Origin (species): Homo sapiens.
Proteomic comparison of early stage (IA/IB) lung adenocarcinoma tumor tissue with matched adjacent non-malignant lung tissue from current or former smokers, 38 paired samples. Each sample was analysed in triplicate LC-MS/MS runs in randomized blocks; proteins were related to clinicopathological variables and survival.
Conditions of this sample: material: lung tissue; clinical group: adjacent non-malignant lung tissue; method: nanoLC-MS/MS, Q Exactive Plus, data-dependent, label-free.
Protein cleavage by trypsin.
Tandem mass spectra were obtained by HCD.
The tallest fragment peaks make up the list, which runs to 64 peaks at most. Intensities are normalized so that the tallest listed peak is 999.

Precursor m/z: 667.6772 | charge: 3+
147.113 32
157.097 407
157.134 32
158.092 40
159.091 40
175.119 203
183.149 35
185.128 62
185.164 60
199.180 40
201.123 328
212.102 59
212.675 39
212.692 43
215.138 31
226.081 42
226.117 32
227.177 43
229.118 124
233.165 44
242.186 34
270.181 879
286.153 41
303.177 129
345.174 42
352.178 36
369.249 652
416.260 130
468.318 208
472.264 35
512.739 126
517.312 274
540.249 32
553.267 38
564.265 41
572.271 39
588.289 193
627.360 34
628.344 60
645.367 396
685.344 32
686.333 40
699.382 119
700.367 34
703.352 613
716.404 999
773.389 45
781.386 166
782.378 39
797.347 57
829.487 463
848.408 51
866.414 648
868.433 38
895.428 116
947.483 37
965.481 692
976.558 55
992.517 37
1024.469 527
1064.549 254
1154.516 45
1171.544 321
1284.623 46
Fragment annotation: 175.119 -> y1 +R; 303.177 -> y2 +Q; 416.260 -> y3 +L; 517.312 -> y4 +T; 645.367 -> y5 +Q; 716.404 -> y6 +A; 829.487 -> y7 +L; 976.558 -> y8 +F; 229.118 -> b2 +DL; 540.249 -> b5 +SSH; 781.386 -> b7 +QL; 895.428 -> b8 +N; 1024.469 -> b9 +E; 512.739 -> b9++; 1171.544 -> b10 +F; 1284.623 -> b11 +L; 158.092 -> y1-NH3; 286.153 -> y2-NH3; 627.360 -> y5-H2O; 628.344 -> y5-NH3; 699.382 -> y6-NH3; 1154.516 -> b10-NH3; 201.123 -> a2; 157.134 -> internal LA-CO; 185.128 -> internal LA; 215.138 -> internal TL
Assignment: DLSSHQLNEFLAQTLQR via the M+1 peak (high, 90%)
Modified residues: none
Chemical formula: C86H138N26O29
Cleavages seen: 12 of 16
Protein's organism: Homo sapiens
Precursor neutral mass: 2000.010 Da (M+1 peak)